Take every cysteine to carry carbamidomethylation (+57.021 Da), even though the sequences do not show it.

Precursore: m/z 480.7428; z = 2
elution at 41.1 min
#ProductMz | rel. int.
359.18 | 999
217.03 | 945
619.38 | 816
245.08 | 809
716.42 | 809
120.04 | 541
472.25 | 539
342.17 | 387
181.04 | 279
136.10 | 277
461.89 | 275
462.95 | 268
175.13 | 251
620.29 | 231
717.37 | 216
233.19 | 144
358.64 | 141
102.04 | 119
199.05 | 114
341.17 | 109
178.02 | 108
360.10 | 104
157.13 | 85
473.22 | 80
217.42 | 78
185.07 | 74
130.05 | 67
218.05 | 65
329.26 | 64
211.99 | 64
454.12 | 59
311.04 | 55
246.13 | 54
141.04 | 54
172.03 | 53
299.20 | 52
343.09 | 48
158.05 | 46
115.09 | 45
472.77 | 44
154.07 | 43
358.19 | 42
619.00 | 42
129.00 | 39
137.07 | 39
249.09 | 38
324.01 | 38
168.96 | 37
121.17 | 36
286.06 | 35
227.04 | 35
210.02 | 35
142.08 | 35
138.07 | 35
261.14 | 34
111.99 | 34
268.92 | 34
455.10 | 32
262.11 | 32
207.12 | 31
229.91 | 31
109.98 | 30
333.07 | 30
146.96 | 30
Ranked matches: {"DEPFIPSR": "99%"}
Molecular formula: C43H65N11O14
Monoisotopic mass: 959.4712 Da
Precursor mass error: -0.2 ppm
Share of listed intensity explained: 62%
Termini: one end was not made by the enzyme
Order taken from the database: D1-E2, F4-I5, P6-S7
Assignments: 120.04: imm. F, 157.13: y1-H2O, 175.13: y1, 217.03: a2, 227.04: b2-H2O, 245.08: b2, 341.17: y3-H2O, 342.17: b3, 358.64: y6(2+), 359.18: y3, 360.10: y3 iso1, 619.38: y5, 620.29: y5 iso1, 716.42: y6, 717.37: y6 iso1

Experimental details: Cleaved with trypsin. Fragmentation by HCD. The fragment scans are low resolution (about ±0.5 m/z).